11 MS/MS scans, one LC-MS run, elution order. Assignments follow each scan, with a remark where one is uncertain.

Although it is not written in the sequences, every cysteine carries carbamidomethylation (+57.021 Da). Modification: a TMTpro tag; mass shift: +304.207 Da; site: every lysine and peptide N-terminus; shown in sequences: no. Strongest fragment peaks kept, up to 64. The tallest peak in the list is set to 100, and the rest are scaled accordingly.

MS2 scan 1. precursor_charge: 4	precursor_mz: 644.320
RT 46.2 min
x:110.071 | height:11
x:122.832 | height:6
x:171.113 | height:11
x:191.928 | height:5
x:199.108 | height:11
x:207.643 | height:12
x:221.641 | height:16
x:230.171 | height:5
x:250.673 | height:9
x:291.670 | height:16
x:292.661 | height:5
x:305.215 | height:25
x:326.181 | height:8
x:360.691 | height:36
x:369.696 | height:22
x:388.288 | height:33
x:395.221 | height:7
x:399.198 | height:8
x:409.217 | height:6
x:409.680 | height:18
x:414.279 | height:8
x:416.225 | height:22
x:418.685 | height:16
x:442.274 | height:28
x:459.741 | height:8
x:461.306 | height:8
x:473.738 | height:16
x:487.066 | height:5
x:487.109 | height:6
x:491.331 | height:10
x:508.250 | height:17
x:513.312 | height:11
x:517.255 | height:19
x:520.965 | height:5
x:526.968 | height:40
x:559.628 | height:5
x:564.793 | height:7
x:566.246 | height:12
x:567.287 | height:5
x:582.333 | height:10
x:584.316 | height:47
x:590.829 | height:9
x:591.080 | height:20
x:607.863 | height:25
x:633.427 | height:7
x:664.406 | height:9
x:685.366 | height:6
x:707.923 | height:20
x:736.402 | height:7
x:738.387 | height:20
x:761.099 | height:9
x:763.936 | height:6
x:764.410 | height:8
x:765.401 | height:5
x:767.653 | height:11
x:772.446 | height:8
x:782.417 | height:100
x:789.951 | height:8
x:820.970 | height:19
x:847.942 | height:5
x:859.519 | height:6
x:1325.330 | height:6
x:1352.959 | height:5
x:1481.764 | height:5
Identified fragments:
Imm-H: 110.071
internal PT-CO: 171.113
internal PT: 199.108
b1++: 221.641
b3-H3PO4++: 291.670
y6++: 292.661
tag ion: 305.215
y4-NH3: 399.198
a1: 414.279
y4: 416.225
b5-H3PO4++: 418.685
b1: 442.274
b2: 513.312
y6-NH3: 567.287
b3-H3PO4: 582.333
y6: 584.316
y9++: 607.863
internal SLK: 633.427
y10++: 664.406
y7: 685.366
y11++: 707.923
y12-NH3++: 763.936
y8-H2O: 764.410
y12++: 772.446
y8: 782.417
y13++: 820.970
b10-H3PO4++: 847.942
internal PESLK: 859.519
Putative peptide: HAS(+79.97)SS(+79.97)PESLKPTPAPGSR - favoured, 80% or HAS(+79.97)S(+79.97)SPESLKPTPAPGSR - outside chance, 15%
The site of the modification is ambiguous.

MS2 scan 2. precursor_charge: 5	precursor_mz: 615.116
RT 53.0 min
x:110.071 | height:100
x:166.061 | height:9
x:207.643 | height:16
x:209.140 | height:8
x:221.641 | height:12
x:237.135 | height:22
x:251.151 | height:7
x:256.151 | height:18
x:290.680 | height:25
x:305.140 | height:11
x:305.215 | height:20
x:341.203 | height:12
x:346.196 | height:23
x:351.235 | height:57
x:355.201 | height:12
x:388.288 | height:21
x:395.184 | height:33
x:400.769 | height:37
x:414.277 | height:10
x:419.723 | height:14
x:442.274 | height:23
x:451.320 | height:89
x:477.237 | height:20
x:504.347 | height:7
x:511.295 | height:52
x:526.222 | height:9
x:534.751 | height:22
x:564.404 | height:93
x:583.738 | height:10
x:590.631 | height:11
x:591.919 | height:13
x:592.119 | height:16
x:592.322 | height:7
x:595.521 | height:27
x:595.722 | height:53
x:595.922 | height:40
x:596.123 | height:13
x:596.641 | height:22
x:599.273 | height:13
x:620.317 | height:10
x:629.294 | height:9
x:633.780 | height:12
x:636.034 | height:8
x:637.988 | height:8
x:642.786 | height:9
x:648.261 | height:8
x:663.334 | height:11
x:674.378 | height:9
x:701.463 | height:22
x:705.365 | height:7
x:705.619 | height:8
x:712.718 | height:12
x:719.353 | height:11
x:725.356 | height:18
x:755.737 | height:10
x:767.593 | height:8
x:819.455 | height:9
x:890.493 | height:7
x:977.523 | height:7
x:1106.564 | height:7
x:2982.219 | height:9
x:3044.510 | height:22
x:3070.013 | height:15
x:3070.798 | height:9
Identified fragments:
Imm-H: 110.071
internal VH-CO: 209.140
b1++: 221.641
internal VH: 237.135
internal HL: 251.151
b2-H3PO4++: 256.151
b2++: 305.140
tag ion: 305.215
y3++: 351.235
b4-H3PO4++: 355.201
b4-H2O++: 395.184
y4++: 400.769
a1: 414.277
b5-H3PO4++: 419.723
b1: 442.274
y1: 451.320
b6-H3PO4++: 477.237
internal AK: 504.347
b2-H3PO4: 511.295
b6++: 526.222
b7-H3PO4++: 534.751
y2: 564.404
b7++: 583.738
precursor-H3PO4^5: 595.521
precursor-H3PO4^5 iso1: 595.722
precursor-H3PO4^5 iso2: 595.922
precursor-H3PO4^5 iso3: 596.123
b8-H3PO4++: 599.273
b11+++: 629.294
y12+++: 636.034
b9-H3PO4++: 642.786
b8++: 648.261
y13+++: 674.378
y3: 701.463
y14+++: 712.718
y15+++: 755.737
Putative peptide: HS(+79.97)PTEDDESAKAEADVHLK - secure, 99%

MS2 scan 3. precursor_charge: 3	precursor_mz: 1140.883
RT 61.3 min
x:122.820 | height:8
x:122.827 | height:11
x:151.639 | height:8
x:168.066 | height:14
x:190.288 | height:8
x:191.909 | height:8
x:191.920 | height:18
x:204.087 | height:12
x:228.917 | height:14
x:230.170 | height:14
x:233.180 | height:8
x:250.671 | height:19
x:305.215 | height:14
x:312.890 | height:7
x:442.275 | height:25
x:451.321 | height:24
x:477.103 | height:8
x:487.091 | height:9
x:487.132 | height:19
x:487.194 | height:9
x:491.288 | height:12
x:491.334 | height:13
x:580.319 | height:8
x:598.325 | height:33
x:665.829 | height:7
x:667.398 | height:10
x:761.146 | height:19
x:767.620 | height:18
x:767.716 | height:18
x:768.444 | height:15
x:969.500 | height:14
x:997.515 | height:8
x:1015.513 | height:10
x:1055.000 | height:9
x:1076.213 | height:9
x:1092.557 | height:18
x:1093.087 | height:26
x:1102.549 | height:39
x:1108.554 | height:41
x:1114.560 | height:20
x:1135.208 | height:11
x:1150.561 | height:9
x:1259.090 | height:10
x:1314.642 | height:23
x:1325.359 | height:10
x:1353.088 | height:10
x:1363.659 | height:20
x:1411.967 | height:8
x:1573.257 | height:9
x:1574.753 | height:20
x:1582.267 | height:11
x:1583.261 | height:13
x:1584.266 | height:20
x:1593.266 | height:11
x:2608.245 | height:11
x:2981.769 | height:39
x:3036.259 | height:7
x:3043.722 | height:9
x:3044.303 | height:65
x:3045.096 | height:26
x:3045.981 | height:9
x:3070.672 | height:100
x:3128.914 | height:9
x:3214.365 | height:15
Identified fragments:
tag ion: 305.215
b1: 442.275
y1: 451.321
b3-H3PO4: 598.325
y3: 667.398
y4: 768.444
b15-H3PO4++: 969.500
precursor-NH3+++: 1135.208
y9: 1314.642
Putative peptide: HSS(+79.97)PITDREPAFGQQAPCSMATESK - favoured, 70% or HS(+79.97)SPITDREPAFGQQAPCSMATESK - outside chance, 15% or HSSPIT(+79.97)DREPAFGQQAPCSMATESK - outside chance, 5%
The site of the modification is ambiguous.

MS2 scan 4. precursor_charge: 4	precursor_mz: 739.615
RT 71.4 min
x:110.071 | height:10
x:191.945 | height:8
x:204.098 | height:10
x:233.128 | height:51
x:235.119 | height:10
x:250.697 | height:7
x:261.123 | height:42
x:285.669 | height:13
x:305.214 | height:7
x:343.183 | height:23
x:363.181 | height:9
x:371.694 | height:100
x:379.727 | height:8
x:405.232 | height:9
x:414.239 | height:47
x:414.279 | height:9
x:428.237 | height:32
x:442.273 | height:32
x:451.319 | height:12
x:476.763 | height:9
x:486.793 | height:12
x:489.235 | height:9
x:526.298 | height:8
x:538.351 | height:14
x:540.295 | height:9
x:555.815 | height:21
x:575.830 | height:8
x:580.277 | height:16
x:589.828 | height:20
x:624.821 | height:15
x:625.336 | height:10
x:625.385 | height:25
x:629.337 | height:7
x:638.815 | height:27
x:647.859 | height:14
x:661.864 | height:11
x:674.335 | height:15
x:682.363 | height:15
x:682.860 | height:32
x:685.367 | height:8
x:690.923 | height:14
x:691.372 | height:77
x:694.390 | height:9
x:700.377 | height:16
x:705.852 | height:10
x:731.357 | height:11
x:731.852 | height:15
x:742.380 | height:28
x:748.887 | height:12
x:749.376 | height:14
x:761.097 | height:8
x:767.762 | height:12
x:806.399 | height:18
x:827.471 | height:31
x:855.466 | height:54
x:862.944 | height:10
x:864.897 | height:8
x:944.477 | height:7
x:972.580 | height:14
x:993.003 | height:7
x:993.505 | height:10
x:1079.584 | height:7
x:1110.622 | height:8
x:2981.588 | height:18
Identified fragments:
Imm-H: 110.071
b2++: 285.669
tag ion: 305.214
b3++: 343.183
b4-NH3++: 363.181
b4++: 371.694
a1: 414.279
b5++: 428.237
b1: 442.273
y1: 451.319
b6++: 476.763
y6++: 486.793
internal PYID: 489.235
y2: 538.351
y3: 625.385
y11-H3PO4++: 700.377
y10++: 705.852
b4: 742.380
a5: 827.471
b5: 855.466
y6: 972.580
Putative peptide: HQDGLPYIDDSPSSS(+79.97)PHLSSK - uncertain, 60% or HQDGLPYIDDSPSS(+79.97)SPHLSSK - outside chance, 15% or HQDGLPYIDDSPS(+79.97)SSPHLSSK - outside chance, 15%
The site of the modification is ambiguous.

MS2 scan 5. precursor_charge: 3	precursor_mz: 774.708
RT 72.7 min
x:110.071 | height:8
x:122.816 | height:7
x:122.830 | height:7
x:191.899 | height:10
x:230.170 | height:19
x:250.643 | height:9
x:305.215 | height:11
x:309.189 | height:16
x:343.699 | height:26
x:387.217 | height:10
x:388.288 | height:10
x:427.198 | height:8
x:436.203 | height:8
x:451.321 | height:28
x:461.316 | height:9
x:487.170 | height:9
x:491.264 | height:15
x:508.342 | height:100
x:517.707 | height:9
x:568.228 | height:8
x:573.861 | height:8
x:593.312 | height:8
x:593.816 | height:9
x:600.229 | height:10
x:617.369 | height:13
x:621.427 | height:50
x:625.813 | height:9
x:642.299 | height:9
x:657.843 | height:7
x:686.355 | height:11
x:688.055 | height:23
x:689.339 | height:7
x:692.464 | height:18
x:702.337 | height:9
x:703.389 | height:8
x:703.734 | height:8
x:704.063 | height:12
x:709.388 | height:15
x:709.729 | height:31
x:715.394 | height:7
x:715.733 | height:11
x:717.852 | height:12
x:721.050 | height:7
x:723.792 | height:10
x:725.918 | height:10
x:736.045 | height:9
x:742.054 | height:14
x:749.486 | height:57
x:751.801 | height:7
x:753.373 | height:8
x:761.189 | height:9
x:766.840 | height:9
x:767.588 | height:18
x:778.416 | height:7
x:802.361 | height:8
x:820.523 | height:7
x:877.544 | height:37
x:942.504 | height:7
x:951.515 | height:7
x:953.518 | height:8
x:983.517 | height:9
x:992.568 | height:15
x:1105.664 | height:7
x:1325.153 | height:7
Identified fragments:
tag ion: 305.215
b3-H3PO4++: 309.189
b5-H3PO4++: 436.203
y1: 451.321
b1: 461.316
y2: 508.342
b7-H2O++: 600.229
b3-H3PO4: 617.369
y3: 621.427
y4: 692.464
precursor-H3PO4+++: 742.054
y5: 749.486
b10++: 751.801
precursor-CH4SO+++: 753.373
b12-H3PO4++: 766.840
b13-H3PO4++: 802.361
y6: 820.523
y7: 877.544
y8: 992.568
y9: 1105.664
Putative peptide: RSS(+79.97)SS(+79.97)TM(+15.99)LDGAGALGK - uncertain, 45% or RSS(+79.97)S(+79.97)STM(+15.99)LDGAGALGK - outside chance, 20% or RS(+79.97)SSS(+79.97)TM(+15.99)LDGAGALGK - outside chance, 20% or RS(+79.97)SS(+79.97)STM(+15.99)LDGAGALGK - outside chance, 10%
The site of the modification is ambiguous.

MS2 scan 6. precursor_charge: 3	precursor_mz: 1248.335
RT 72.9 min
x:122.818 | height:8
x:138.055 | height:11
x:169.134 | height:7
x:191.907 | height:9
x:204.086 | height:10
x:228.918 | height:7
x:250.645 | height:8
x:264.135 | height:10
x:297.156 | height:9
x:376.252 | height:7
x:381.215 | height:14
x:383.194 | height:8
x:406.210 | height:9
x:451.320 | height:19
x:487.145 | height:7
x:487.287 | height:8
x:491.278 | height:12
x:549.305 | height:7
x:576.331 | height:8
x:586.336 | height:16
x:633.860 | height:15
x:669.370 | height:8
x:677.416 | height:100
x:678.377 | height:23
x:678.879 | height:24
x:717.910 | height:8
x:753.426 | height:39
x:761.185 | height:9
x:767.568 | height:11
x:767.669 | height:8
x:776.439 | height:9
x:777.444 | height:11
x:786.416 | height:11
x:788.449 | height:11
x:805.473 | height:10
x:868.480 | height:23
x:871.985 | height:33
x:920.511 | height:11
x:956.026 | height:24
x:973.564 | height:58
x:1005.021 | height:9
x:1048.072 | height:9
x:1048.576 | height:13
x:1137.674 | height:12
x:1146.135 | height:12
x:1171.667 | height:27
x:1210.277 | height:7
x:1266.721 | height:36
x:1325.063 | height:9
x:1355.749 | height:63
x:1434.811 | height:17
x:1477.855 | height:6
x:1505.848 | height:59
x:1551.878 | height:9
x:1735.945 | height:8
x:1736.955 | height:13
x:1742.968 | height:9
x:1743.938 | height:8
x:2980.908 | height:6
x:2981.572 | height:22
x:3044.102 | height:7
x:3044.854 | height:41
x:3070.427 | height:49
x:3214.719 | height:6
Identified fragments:
internal PAQ: 297.156
b1: 376.252
internal PSPV: 381.215
internal PSPT: 383.194
y1: 451.320
internal PAPSPV: 549.305
b3: 576.331
b6++: 633.860
y10-NH3++: 669.370
b8++: 717.910
b9++: 753.426
internal EKEP: 788.449
b12-H3PO4++: 871.985
b13-H3PO4++: 920.511
b14-H3PO4++: 956.026
b14++: 1005.021
b16-H3PO4++: 1048.072
b16-H3PO4++ iso1: 1048.576
b5: 1137.674
b18-H3PO4++: 1146.135
b6: 1266.721
b8: 1434.811
a9: 1477.855
b9: 1505.848
b12-H3PO4: 1742.968
Putative peptide: AAEEKEPAAPAS(+79.97)PAPSPVPSPTPAQPQK - probable, 90%

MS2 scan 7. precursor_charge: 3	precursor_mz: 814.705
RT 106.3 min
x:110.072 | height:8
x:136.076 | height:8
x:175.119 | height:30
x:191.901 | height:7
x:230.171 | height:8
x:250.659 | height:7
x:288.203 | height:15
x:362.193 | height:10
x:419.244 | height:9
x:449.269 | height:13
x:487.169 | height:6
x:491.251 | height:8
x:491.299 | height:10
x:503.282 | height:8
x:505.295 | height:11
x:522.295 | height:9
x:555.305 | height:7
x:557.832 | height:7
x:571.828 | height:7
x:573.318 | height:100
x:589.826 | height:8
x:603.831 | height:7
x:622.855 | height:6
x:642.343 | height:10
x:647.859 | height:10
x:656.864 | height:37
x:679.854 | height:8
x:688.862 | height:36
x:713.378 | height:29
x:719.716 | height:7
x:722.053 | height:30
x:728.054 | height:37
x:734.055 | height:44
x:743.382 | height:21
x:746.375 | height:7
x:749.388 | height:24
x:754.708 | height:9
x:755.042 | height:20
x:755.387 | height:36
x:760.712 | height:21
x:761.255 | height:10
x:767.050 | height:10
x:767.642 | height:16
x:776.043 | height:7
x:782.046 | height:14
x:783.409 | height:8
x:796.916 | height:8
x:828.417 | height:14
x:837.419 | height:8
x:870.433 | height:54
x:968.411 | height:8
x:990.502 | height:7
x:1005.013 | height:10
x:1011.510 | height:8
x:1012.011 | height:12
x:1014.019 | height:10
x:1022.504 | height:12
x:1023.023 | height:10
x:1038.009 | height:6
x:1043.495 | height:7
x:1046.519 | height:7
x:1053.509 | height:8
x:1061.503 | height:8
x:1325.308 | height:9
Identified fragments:
y1: 175.119
y2: 288.203
b3++: 362.193
y3: 419.244
b2-CH4SO: 503.282
y5: 573.318
b8++: 603.831
y6-H3PO4: 642.343
b10-H3PO4++: 688.862
precursor-H3PO4+++: 782.046
y8-H3PO4: 870.433
y8: 968.411
Putative peptide: M(+15.99)DRPSISVTS(+79.97)PMS(+79.97)PGMLR - probable, 85%

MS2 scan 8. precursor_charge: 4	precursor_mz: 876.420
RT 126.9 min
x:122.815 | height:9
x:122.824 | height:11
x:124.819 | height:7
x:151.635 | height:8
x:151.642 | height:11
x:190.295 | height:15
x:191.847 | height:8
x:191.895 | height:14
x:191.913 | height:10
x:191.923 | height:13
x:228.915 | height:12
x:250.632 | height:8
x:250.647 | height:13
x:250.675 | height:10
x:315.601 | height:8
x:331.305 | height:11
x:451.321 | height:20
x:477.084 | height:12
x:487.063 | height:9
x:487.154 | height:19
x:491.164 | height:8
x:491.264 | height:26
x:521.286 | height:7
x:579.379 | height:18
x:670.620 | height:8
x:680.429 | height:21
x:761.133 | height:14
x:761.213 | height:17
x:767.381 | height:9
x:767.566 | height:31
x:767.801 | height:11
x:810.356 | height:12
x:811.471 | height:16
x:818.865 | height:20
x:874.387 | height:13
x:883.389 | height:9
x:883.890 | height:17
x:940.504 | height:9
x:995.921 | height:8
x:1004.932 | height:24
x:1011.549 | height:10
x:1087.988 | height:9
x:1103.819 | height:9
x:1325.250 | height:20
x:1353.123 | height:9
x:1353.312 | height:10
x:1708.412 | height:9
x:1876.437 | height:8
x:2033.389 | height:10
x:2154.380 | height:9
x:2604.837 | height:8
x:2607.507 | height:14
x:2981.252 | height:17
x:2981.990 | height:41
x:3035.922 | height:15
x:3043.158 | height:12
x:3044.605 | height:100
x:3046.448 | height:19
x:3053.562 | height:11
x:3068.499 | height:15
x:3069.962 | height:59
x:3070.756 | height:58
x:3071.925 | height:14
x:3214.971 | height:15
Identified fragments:
y1: 451.321
b2: 521.286
y2: 579.379
y3: 680.429
y4: 811.471
b13++: 818.865
b14-H2O++: 874.387
b14++: 883.389
b14++ iso1: 883.890
y5: 940.504
b16-H2O++: 995.921
b16++: 1004.932
y6: 1011.549
b18-H2O++: 1087.988
Putative peptide: SEPSS(+79.97)PDHGSSAIEQDLAALDAEMTQK - uncertain, 60% or SEPS(+79.97)SPDHGSSAIEQDLAALDAEMTQK - outside chance, 20%
The site of the modification is ambiguous.

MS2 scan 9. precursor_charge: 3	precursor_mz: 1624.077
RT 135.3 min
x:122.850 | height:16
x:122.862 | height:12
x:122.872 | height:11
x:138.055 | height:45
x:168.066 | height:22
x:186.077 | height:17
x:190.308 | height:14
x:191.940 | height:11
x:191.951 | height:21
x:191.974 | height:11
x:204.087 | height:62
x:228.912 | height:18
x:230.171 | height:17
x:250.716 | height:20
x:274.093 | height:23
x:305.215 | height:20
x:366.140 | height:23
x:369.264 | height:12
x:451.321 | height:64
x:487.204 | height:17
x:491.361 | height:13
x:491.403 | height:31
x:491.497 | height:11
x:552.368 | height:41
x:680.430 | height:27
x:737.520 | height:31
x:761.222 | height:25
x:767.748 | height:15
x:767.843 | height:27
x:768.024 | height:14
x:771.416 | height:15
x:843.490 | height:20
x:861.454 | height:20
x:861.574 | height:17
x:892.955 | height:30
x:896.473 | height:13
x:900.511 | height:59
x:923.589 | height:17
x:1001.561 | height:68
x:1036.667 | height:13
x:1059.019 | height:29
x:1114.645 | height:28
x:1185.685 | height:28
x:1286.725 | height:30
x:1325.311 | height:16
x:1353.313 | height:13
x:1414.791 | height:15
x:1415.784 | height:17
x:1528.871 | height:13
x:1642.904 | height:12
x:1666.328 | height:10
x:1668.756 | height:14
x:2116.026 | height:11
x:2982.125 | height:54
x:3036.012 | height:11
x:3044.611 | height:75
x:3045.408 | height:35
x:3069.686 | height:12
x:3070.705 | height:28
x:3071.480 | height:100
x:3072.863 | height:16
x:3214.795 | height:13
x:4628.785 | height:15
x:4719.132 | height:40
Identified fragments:
tag ion: 305.215
b1++: 369.264
y1: 451.321
internal EEEV: 487.204
y2: 552.368
y3: 680.430
b1: 737.520
b8++: 771.416
y4: 843.490
b10++: 892.955
y5: 900.511
b3: 923.589
y6: 1001.561
b4: 1036.667
y7: 1114.645
y8: 1185.685
y9: 1286.725
y10: 1414.791
y10 iso1: 1415.784
y12: 1642.904
b13: 2116.026
Putative peptide: KGELM(+15.99)ENDQDAMEYS(+79.97)S(+79.97)EEEEVDLQTALTGYQTK - uncertain, 60% or KGELM(+15.99)ENDQDAMEY(+79.97)S(+79.97)SEEEEVDLQTALTGYQTK - outside chance, 20% or KGELM(+15.99)ENDQDAMEY(+79.97)SS(+79.97)EEEEVDLQTALTGYQTK - outside chance, 20%
The site of the modification is ambiguous.

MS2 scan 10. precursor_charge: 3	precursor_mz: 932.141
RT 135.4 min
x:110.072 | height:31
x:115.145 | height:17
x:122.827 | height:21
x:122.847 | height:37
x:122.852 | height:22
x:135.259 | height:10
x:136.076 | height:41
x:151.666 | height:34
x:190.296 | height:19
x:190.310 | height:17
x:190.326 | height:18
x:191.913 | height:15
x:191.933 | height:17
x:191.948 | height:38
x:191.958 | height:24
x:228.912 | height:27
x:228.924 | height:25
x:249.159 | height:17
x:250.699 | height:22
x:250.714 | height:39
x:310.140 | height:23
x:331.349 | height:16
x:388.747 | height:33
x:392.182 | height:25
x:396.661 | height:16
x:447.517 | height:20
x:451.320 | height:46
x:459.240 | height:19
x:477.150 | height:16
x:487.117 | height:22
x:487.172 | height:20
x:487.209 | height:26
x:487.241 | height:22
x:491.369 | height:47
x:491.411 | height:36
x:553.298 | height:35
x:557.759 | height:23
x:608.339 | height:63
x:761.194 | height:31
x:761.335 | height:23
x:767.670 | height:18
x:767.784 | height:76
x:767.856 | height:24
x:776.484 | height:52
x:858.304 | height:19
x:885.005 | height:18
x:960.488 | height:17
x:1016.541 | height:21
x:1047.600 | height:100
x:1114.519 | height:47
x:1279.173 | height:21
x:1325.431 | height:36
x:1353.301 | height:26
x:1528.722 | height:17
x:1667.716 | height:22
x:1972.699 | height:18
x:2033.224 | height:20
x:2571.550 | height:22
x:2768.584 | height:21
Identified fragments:
Imm-Y: 136.076
internal PPD: 310.140
y4++: 388.747
internal YLD: 392.182
y1: 451.320
b3-H3PO4: 608.339
y4: 776.484
b7-H3PO4: 1016.541
y7: 1047.600
b7: 1114.519
Putative peptide: YS(+79.97)APPDVYLDEIPSSPEVK - probable, 90%

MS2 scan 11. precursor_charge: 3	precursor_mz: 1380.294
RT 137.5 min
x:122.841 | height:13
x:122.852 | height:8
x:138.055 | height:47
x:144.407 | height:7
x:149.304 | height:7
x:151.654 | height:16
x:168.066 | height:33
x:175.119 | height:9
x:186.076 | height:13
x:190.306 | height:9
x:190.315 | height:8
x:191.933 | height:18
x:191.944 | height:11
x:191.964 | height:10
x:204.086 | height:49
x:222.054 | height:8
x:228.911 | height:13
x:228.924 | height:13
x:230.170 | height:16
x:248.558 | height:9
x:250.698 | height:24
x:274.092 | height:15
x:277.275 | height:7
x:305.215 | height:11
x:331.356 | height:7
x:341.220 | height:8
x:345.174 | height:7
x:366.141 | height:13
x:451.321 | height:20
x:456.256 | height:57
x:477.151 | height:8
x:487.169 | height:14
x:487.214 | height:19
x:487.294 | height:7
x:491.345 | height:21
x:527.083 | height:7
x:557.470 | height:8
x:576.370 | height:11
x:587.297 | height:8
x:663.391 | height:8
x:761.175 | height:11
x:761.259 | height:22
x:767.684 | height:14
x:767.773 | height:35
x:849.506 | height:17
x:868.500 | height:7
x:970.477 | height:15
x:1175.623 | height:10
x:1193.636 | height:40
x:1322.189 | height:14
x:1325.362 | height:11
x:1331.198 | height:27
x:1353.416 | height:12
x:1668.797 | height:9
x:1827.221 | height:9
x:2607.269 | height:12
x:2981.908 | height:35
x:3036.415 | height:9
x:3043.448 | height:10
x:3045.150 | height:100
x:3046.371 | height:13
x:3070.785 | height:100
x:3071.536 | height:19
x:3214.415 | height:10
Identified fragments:
y1: 175.119
tag ion: 305.215
y4: 456.256
b3: 576.370
y5: 587.297
b4: 663.391
b6: 849.506
y9: 970.477
b9-H2O: 1175.623
b9: 1193.636
Putative peptide: SIASSVQSEPCSGM(+15.99)VSGIIS(+79.97)PSDLPDS(+79.97)PGQTMPPSR - outside chance, 20% or SIASSVQSEPCS(+79.97)GM(+15.99)VSGIISPSDLPDS(+79.97)PGQTMPPSR - outside chance, 10% or SIASSVQSEPCSGM(+15.99)VSGIISPS(+79.97)DLPDS(+79.97)PGQTMPPSR - outside chance, 10% or SIASSVQSEPCSGM(+15.99)VS(+79.97)GIISPSDLPDS(+79.97)PGQTMPPSR - outside chance, 5%
The site of the modification is ambiguous.

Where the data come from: The sample was taken from Mus musculus. The study characterises knock-in mice carrying a human autism-linked Dyrk1a frameshift mutation (I48K) and tests whether early chronic lithium treatment rescues their phenotypes. Whole-brain phospho-proteomes were compared between wild-type and mutant mice, vehicle- or lithium-treated, at postnatal day 21. Only two fraction runs are deposited, so each run likely holds several conditions. Conditions of this sample: material: whole brain; time: postnatal day 21; extract: phosphopeptide immunoaffinity enrichment. Digestion of the proteins employed trypsin. Instrument and fragmentation method: Orbitrap Fusion, HCD.